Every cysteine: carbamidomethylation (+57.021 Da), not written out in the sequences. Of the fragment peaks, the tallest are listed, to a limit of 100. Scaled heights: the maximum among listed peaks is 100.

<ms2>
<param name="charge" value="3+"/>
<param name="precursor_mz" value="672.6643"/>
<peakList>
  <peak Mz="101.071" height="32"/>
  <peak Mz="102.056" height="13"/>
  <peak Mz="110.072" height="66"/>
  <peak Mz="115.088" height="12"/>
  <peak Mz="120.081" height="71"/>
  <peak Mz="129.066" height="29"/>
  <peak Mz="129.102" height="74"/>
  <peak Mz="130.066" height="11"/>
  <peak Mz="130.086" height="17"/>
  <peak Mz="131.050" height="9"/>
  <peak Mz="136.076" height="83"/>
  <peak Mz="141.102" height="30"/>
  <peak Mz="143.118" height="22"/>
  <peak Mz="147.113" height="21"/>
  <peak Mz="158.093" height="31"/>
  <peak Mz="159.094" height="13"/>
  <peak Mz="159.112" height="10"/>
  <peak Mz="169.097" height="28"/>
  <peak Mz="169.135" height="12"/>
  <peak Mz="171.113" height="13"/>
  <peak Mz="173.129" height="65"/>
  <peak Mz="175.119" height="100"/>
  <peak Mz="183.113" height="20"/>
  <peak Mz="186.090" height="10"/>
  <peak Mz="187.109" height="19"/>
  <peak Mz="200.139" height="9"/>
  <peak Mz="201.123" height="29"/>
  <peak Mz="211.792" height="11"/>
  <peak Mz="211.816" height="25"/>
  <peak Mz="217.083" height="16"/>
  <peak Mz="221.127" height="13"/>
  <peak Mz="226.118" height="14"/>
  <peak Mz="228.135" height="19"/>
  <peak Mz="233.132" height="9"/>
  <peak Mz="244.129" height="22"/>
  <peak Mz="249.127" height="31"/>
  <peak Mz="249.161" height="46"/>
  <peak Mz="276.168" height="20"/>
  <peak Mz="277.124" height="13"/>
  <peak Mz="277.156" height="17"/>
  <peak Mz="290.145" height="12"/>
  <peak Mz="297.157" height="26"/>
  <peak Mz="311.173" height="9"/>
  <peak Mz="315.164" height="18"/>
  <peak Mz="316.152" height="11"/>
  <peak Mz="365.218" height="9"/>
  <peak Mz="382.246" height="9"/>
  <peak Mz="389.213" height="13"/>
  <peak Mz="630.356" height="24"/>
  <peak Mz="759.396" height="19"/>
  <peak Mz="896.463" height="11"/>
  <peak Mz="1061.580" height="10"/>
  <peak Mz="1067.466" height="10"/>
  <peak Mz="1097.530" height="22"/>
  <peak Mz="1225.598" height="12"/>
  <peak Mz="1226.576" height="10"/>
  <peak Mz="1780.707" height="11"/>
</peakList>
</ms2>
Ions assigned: 175.119 (y1 +R), 290.145 (y2 +D), 389.213 (y3 +V), 630.356 (y6 +GAL), 759.396 (y7 +E), 896.463 (y8 +H), 1097.530 (y10 +SN), 1225.598 (y11 +Q), 129.066 (b2 +AG), 228.135 (b3 +V), 315.164 (b4 +S), 158.093 (y1-NH3), 297.157 (b4-H2O), 101.071 (a2), 200.139 (a3), 226.118 (internal-GVS-H2O), 244.129 (internal-GVS), 316.152 (internal-SLD), 102.056 (imm E), 110.072 (imm H), 120.081 (imm F)
Putative peptide: AGVSLDTFQSNHEGALVDR
Estimated confidence: very strong
Modified residues: none
Formula: C85H134N26O31
Calculated monoisotopic mass: 2014.9708 Da
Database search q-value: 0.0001
Protein: 3-dehydroquinate dehydratase (aroQ1, Q0K6X6)
Residues the ladder does not order: A1-G2, L5-F8, S10-N11, G14-L16

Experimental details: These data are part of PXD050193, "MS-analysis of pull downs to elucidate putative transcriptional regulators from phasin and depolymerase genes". The sample derives from Cupriavidus necator H16. Sample conditions: strain: Re2058/pCB113 (derived from H16); material: promoter pull-down eluate from crude protein extract; medium: mineral salts medium with canola oil and urea; treatment: promoter DNA pull-down. The proteins were cleaved with trypsin. Spectra were acquired on Q Exactive HF. Fragments with a clear isotope pattern were recalculated as singly charged ions.